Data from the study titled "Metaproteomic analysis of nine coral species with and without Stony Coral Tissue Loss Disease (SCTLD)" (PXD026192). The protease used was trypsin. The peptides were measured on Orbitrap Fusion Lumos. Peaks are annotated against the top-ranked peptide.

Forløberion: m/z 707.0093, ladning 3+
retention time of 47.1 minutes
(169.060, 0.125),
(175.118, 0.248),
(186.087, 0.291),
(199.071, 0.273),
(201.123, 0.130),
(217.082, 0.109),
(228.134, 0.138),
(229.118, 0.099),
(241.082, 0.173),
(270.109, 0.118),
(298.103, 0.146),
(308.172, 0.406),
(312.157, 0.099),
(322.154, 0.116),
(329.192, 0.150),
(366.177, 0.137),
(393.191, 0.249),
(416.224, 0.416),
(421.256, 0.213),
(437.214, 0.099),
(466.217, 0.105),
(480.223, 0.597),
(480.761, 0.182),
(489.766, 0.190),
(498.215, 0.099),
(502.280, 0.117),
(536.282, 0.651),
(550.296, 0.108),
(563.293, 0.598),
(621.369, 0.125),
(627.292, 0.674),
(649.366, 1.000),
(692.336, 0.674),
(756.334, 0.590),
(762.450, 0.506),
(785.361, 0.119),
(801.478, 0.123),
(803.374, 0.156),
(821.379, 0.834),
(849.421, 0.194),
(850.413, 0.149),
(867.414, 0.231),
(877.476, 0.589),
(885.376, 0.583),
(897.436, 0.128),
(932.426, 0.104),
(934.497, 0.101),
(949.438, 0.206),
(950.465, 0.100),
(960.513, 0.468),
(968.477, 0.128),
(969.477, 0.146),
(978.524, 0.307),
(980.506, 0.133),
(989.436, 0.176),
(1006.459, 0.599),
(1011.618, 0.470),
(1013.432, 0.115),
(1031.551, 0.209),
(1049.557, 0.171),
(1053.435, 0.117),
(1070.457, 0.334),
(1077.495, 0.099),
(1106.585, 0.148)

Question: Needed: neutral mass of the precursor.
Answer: 2118.006 Da [(m/z − 1.00728) × 3].

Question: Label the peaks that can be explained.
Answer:
m/z 175.118: y1+
m/z 186.087: internal-GQ
m/z 199.071: internal-DT-H2O
m/z 201.123: internal-LD-CO
m/z 217.082: internal-DT
m/z 229.118: internal-LD
m/z 308.172: b3+
m/z 322.154: y2+
m/z 329.192: y3-CH4SO+
m/z 366.177: internal-HLD
m/z 393.191: y3+
m/z 416.224: y4-CH4SO+
m/z 421.256: b4+
m/z 437.214: internal-AHLD
m/z 480.223: y4+
m/z 480.761: b9-H2O++
m/z 489.766: b9++
m/z 498.215: y8-H2O++
m/z 536.282: b5+
m/z 563.293: y5-CH4SO+
m/z 621.369: a6+
m/z 627.292: y5+
m/z 649.366: b6+
m/z 692.336: y6-CH4SO+
m/z 756.334: y6+
m/z 762.450: b7+
m/z 821.379: y7-CH4SO+
m/z 877.476: b8+
m/z 885.376: y7+
m/z 949.438: y8-CH4SO+
m/z 960.513: b9-H2O+
m/z 978.524: b9+
m/z 1006.459: y9-CH4SO+
m/z 1013.432: y8+
m/z 1031.551: b10-H2O+
m/z 1049.557: b10+
m/z 1053.435: y9-NH3+
m/z 1070.457: y9+
m/z 1077.495: y10-CH4SO+
m/z 1106.585: b11+

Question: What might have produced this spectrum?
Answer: VAHLDILDTAGQEEFSAM(ox)R
Probability correct: 0.99

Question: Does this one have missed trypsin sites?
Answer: No.

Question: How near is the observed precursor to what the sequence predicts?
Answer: The calculated value is m/z 707.0090, and the resulting error is +0.4 ppm.